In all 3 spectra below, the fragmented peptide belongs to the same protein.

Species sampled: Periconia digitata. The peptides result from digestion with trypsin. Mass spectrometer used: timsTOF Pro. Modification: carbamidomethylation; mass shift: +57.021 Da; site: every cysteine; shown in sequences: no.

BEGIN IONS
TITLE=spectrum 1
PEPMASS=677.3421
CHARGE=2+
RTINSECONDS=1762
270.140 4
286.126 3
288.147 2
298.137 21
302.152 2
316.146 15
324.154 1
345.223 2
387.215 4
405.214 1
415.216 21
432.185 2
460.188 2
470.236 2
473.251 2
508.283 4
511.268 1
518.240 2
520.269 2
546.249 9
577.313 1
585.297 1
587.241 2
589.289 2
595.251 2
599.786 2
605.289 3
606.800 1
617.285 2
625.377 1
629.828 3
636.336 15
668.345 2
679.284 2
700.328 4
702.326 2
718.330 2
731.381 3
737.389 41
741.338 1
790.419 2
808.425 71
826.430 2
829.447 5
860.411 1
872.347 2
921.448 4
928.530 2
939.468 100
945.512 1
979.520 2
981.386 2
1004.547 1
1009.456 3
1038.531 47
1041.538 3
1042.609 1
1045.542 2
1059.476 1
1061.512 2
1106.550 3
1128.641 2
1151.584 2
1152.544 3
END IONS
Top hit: DSLVMATQYVAR
Confidence: 99%
Fragment annotation: 939.468 y8+, 808.425 y7+, 1038.531 y9+, 737.389 y6+, 415.216 b4+, 298.137 b3-H2O+, 636.336 y5+, 316.146 b3+, 546.249 b5+, 508.283 y4+, 921.448 y8-H2O+, 700.328 b7-H2O+, 1009.456 b9+, 470.236 y8++, 617.285 b6+, 345.223 y3+, 668.345 precursor-H2O++, 718.330 b7+, 432.185 int. MATQ, 790.419 y7-H2O+, 302.152 int. VMA, 511.268 y9-NH3++

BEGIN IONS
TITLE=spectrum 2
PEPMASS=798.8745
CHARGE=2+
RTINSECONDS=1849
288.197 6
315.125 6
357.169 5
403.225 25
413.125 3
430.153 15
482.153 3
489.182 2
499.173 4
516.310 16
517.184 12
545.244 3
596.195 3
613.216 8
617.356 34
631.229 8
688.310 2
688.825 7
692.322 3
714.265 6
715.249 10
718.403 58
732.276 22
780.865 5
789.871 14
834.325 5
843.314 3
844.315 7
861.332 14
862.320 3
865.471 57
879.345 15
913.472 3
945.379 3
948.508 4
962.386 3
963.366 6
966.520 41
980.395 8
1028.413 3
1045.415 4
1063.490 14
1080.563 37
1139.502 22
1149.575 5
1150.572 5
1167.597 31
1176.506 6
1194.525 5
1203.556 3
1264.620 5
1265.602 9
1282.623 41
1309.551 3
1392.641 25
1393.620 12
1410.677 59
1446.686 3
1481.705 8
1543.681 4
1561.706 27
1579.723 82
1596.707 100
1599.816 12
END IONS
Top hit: DAQDSNTFTTIDLR
Confidence: 99%
Fragment annotation: 1410.677 y12+, 718.403 y6+, 865.471 y7+, 966.520 y8+, 1282.623 y11+, 1080.563 y9+, 617.356 y5+, 1167.597 y10+, 403.225 y3+, 732.276 b7+, 516.310 y4+, 879.345 b8+, 430.153 b4+, 789.871 precursor-H2O++, 861.332 b8-H2O+, 517.184 b5+, 715.249 b7-NH3+, 1265.602 y11-NH3+, 631.229 b6+, 980.395 b9+, 1481.705 y13+, 613.216 b6-H2O+, 288.197 y2+, 963.366 b9-NH3+, 1176.506 b11-H2O+, 315.125 b3+, 714.265 b7-H2O+, 1194.525 b11+, 1264.620 y11-H2O+, 1150.572 y10-NH3+, 1149.575 y10-H2O+, 499.173 b5-H2O+, 948.508 y8-H2O+, 413.125 b4-NH3+, 862.320 b8-NH3+, 962.386 b9-H2O+, 1309.551 b12+

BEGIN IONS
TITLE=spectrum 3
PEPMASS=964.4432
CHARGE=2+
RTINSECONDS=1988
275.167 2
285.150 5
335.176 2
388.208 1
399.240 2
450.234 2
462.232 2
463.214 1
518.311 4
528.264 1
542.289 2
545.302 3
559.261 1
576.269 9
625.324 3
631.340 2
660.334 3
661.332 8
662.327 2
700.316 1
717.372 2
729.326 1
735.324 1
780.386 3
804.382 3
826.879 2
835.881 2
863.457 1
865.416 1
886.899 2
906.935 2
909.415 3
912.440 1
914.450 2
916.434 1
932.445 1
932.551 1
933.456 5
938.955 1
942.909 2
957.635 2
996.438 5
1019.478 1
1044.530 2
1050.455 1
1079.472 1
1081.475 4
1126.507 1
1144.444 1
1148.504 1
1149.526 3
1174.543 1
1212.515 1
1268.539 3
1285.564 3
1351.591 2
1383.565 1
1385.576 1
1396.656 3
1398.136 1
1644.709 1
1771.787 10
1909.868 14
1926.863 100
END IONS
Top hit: GVQIFDGSQSEGFDWQK
Confidence: 99%
Fragment annotation: 1771.787 y15+, 576.269 y4+, 996.438 y8+, 285.150 b3+, 660.334 b6+, 1268.539 y11+, 545.302 b5+, 804.382 b8+, 909.415 y7+, 914.450 b9-H2O+, 275.167 y2+, 700.316 b7-NH3+, 1019.478 b10+, 932.445 b9+, 1383.565 y12+, 559.261 y4-NH3+, 1148.504 b11+

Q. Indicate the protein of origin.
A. Peptidase A1 domain-containing protein (PDIGIT_LOCUS2820, A0A9W4U7X2).

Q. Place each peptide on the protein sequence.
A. GVQIFDGSQSEGFDWQK (77-93), DSLVMATQYVAR (133-144), DAQDSNTFTTIDLR (323-336).

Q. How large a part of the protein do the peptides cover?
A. That is 43 of 692 residues, so 6%.